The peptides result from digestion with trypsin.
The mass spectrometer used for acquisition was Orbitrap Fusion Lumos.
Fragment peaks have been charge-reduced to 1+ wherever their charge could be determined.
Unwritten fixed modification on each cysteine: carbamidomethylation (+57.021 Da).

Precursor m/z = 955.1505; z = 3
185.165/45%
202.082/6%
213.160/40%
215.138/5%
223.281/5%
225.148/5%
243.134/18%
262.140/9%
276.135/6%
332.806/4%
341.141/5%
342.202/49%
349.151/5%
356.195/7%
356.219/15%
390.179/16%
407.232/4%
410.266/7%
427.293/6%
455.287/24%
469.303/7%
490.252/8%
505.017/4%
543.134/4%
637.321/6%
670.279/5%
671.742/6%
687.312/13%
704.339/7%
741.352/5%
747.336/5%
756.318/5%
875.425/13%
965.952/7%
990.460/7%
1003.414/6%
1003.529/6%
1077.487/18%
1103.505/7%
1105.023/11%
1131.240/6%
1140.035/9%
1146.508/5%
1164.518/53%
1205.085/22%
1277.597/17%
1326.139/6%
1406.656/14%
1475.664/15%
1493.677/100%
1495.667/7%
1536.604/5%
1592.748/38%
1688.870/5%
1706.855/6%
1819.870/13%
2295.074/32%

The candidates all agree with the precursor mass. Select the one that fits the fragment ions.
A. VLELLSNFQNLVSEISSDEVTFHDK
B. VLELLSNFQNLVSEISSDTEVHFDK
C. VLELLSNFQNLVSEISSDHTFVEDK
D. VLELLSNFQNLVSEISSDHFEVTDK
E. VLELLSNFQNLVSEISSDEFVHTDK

Option C.

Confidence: confident
Matched peaks: a2 at 185.165, SN internal at 202.082, b2 at 213.160, LE-CO internal at 215.138, LE internal at 243.134, y2 at 262.140, FQ internal at 276.135, b3 at 342.202, SNF internal at 349.151, QNL internal at 356.195, LEL internal at 356.219, NFQ internal at 390.179, a4 at 427.293, b4 at 455.287, LELL internal at 469.303, y4 at 490.252, y5 at 637.321, y13++ at 747.336, y7 at 875.425, y17-NH3++ at 965.952, y8 at 990.460, y9 at 1077.487, y19++ at 1105.023, y20-NH3++ at 1140.035, y10-H2O at 1146.508, y10 at 1164.518, y21++ at 1205.085, y11 at 1277.597, y23++ at 1326.139, y12 at 1406.656, y13-H2O at 1475.664, y13 at 1493.677, y14 at 1592.748, y16 at 1819.870